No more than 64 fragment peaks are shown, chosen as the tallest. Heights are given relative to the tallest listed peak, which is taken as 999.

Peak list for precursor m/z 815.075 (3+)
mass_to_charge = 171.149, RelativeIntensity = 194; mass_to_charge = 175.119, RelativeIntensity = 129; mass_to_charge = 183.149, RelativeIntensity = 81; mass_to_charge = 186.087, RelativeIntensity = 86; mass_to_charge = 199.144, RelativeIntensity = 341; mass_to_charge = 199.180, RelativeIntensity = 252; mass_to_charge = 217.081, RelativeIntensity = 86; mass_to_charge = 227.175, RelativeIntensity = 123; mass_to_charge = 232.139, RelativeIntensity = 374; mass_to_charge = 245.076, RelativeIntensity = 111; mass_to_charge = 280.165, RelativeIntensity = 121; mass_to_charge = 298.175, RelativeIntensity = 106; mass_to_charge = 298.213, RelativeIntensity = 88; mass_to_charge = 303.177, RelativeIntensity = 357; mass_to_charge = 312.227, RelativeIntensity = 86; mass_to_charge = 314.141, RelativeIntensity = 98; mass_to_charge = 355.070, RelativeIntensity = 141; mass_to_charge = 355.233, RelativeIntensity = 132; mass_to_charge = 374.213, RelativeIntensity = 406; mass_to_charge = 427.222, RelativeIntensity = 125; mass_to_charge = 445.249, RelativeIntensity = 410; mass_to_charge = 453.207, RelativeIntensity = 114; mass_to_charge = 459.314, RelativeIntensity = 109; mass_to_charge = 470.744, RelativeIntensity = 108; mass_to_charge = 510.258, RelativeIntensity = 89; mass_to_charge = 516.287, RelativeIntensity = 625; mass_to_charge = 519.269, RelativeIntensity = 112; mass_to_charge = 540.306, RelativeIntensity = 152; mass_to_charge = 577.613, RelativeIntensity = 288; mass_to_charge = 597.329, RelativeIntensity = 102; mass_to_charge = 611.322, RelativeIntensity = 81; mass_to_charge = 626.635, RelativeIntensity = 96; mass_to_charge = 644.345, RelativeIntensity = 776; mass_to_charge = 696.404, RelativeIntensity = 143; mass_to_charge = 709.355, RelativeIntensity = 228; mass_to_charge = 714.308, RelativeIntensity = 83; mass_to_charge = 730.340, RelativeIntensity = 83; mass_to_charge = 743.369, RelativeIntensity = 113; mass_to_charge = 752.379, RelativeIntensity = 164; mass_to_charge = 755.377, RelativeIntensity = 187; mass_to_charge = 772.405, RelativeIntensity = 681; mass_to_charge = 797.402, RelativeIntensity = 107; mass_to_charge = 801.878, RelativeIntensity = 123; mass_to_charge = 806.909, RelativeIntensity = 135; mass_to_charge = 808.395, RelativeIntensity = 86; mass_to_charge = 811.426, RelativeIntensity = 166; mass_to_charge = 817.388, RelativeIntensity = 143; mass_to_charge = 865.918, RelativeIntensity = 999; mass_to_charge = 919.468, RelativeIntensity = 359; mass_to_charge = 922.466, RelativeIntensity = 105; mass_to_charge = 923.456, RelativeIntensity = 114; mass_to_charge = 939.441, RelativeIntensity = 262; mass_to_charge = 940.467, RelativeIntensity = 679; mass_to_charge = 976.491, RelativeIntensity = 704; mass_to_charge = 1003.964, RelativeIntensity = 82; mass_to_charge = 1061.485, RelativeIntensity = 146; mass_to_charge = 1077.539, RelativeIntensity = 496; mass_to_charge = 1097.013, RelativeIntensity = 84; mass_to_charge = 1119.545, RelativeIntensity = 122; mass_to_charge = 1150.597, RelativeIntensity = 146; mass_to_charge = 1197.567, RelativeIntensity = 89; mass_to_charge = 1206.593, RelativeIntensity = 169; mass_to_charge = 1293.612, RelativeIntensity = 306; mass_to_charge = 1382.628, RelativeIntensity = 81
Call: IIQGQGVDEPLSETGFQQAAAAGR [high, 99%]
Theoretical neutral mass: 2442.2139 Da; Explained intensity: 65%; Backbone bonds with an ion: 20 of 23; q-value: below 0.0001; Neutral mass: 2442.203 Da
Peak annotations:
mass_to_charge = 171.149, RelativeIntensity = 194, label = ?; mass_to_charge = 175.119, RelativeIntensity = 129, label = y1+; mass_to_charge = 183.149, RelativeIntensity = 81, label = ?; mass_to_charge = 186.087, RelativeIntensity = 86, label = int(QG); mass_to_charge = 199.144, RelativeIntensity = 341, label = ?; mass_to_charge = 199.180, RelativeIntensity = 252, label = a2+; mass_to_charge = 217.081, RelativeIntensity = 86, label = int(SE); mass_to_charge = 227.175, RelativeIntensity = 123, label = b2+; mass_to_charge = 232.139, RelativeIntensity = 374, label = y2+; mass_to_charge = 245.076, RelativeIntensity = 111, label = int(DE); mass_to_charge = 280.165, RelativeIntensity = 121, label = int(PLS-H2O); mass_to_charge = 298.175, RelativeIntensity = 106, label = int(PLS); mass_to_charge = 298.213, RelativeIntensity = 88, label = ?; mass_to_charge = 303.177, RelativeIntensity = 357, label = y3+; mass_to_charge = 312.227, RelativeIntensity = 86, label = ?; mass_to_charge = 314.141, RelativeIntensity = 98, label = ?; mass_to_charge = 355.070, RelativeIntensity = 141, label = ?; mass_to_charge = 355.233, RelativeIntensity = 132, label = b3+; mass_to_charge = 374.213, RelativeIntensity = 406, label = y4+; mass_to_charge = 427.222, RelativeIntensity = 125, label = ?; mass_to_charge = 445.249, RelativeIntensity = 410, label = y5+; mass_to_charge = 453.207, RelativeIntensity = 114, label = ?; mass_to_charge = 459.314, RelativeIntensity = 109, label = ?; mass_to_charge = 470.744, RelativeIntensity = 108, label = ?; mass_to_charge = 510.258, RelativeIntensity = 89, label = ?; mass_to_charge = 516.287, RelativeIntensity = 625, label = y6+; mass_to_charge = 519.269, RelativeIntensity = 112, label = ?; mass_to_charge = 540.306, RelativeIntensity = 152, label = b5+; mass_to_charge = 577.613, RelativeIntensity = 288, label = ?; mass_to_charge = 597.329, RelativeIntensity = 102, label = b6+; mass_to_charge = 611.322, RelativeIntensity = 81, label = ?; mass_to_charge = 626.635, RelativeIntensity = 96, label = ?; mass_to_charge = 644.345, RelativeIntensity = 776, label = y7+; mass_to_charge = 696.404, RelativeIntensity = 143, label = b7+; mass_to_charge = 709.355, RelativeIntensity = 228, label = ?; mass_to_charge = 714.308, RelativeIntensity = 83, label = ?; mass_to_charge = 730.340, RelativeIntensity = 83, label = ?; mass_to_charge = 743.369, RelativeIntensity = 113, label = y15-H2O++; mass_to_charge = 752.379, RelativeIntensity = 164, label = y15++; mass_to_charge = 755.377, RelativeIntensity = 187, label = y8-NH3+; mass_to_charge = 772.405, RelativeIntensity = 681, label = y8+; mass_to_charge = 797.402, RelativeIntensity = 107, label = ?; mass_to_charge = 801.878, RelativeIntensity = 123, label = ?; mass_to_charge = 806.909, RelativeIntensity = 135, label = ?; mass_to_charge = 808.395, RelativeIntensity = 86, label = y16-NH3++; mass_to_charge = 811.426, RelativeIntensity = 166, label = b8+; mass_to_charge = 817.388, RelativeIntensity = 143, label = ?; mass_to_charge = 865.918, RelativeIntensity = 999, label = ?; mass_to_charge = 919.468, RelativeIntensity = 359, label = y9+; mass_to_charge = 922.466, RelativeIntensity = 105, label = b9-H2O+; mass_to_charge = 923.456, RelativeIntensity = 114, label = b9-NH3+; mass_to_charge = 939.441, RelativeIntensity = 262, label = ?; mass_to_charge = 940.467, RelativeIntensity = 679, label = b9+; mass_to_charge = 976.491, RelativeIntensity = 704, label = y10+; mass_to_charge = 1003.964, RelativeIntensity = 82, label = ?; mass_to_charge = 1061.485, RelativeIntensity = 146, label = ?; mass_to_charge = 1077.539, RelativeIntensity = 496, label = y11+; mass_to_charge = 1097.013, RelativeIntensity = 84, label = ?; mass_to_charge = 1119.545, RelativeIntensity = 122, label = ?; mass_to_charge = 1150.597, RelativeIntensity = 146, label = b11+; mass_to_charge = 1197.567, RelativeIntensity = 89, label = ?; mass_to_charge = 1206.593, RelativeIntensity = 169, label = y12+; mass_to_charge = 1293.612, RelativeIntensity = 306, label = y13+; mass_to_charge = 1382.628, RelativeIntensity = 81, label = ?

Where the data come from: Species: Cricetulus griseus. Sample conditions: strain: CHO-K1 (monoclonal antibody producing); material: cells; medium: SFM-II; treatment: temperature shift to 31 °C. The proteins had been digested by trypsin. Spectra were recorded on Orbitrap Eclipse using HCD fragmentation.